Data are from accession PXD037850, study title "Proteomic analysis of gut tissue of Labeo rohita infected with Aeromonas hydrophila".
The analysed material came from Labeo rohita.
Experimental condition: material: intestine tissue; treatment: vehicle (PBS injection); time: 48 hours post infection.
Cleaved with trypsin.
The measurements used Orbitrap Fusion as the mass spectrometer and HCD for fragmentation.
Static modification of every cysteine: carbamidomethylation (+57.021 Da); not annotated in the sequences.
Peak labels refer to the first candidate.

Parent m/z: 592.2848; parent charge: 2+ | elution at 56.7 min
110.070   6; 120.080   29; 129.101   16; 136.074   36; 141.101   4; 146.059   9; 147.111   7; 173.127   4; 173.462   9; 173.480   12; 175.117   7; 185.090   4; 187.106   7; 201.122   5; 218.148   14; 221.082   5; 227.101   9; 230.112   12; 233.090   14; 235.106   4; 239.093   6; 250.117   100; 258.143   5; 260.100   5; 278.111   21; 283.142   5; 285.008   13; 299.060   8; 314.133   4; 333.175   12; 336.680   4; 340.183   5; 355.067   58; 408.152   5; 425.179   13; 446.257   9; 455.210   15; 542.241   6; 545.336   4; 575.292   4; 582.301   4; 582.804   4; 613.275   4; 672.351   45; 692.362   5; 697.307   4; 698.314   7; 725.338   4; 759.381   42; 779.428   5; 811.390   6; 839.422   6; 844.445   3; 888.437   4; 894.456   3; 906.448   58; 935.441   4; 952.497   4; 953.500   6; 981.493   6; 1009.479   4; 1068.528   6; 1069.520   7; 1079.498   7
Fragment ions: {"a2": 250.117, "y8": 906.448, "y6": 672.351, "y7": 759.381, "imm Y": 136.074, "imm F": 120.080, "b2": 278.111, "y1-H2O": 129.101, "internal-PELD": 455.210, "y2": 218.148, "b3": 425.179, "y3": 333.175, "y4": 446.257, "internal-PE": 227.101, "y1": 147.111, "y9": 1069.520, "internal-PEL": 340.183, "b3-NH3": 408.152, "y2-NH3": 201.122, "b2-H2O": 260.100, "internal-SP": 185.090, "y6^2": 336.680, "internal-SPE": 314.133, "internal-FS": 235.106, "y8-H2O": 888.437}
Peptide: NYFSPELDAK
Confidence: 0.99
Other candidates: none
Modified residues: none; Theoretical neutral mass: 1182.5557 Da; Precursor mass error: -0.6 ppm; Share of listed intensity explained: 62%